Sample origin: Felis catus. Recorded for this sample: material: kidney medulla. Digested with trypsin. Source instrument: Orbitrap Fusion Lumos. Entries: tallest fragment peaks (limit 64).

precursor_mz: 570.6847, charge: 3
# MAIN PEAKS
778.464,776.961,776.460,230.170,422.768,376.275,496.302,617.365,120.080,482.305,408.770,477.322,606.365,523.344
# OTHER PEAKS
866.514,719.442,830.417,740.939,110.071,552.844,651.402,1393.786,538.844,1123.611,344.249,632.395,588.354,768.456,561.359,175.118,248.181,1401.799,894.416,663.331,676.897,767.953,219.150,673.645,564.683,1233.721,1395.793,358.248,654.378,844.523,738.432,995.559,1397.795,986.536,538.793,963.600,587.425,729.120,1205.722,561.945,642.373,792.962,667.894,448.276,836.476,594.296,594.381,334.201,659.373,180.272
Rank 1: [TMT6plex]-K[TMT6plex]QEFLETK[TMT6plex], 99%
Modifications: a TMT 6/10/11-plex tag on the N-terminus, a TMT 6/10/11-plex tag on K1 and a TMT 6/10/11-plex tag on K8
Molecular formula: C70[13C]12H135N14[15N]3O21
Precursor mass error: -0.5 ppm
Share of listed intensity explained: 41%
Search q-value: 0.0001
Protein: Charged multivesicular body protein 4B (CHMP4B, A0ABI8A9Z4)
Location: 39-46
Peak labels: imm(F) (120.080); cleaved tag (230.170); b2++ (358.248); y1 (376.275); b3++ (422.768); y2 (477.322); b4++ (496.302); b5++ (552.844); precursor-H2O+++ (564.683); b1 (587.425); y3-H2O (588.354); y3 (606.365); b6++ (617.365); b7-NH3++ (659.373); b7++ (667.894); y4 (719.442); b3 (844.523); y5 (866.514); y6 (995.559); y7 (1123.611); a6 (1205.722); b6 (1233.721)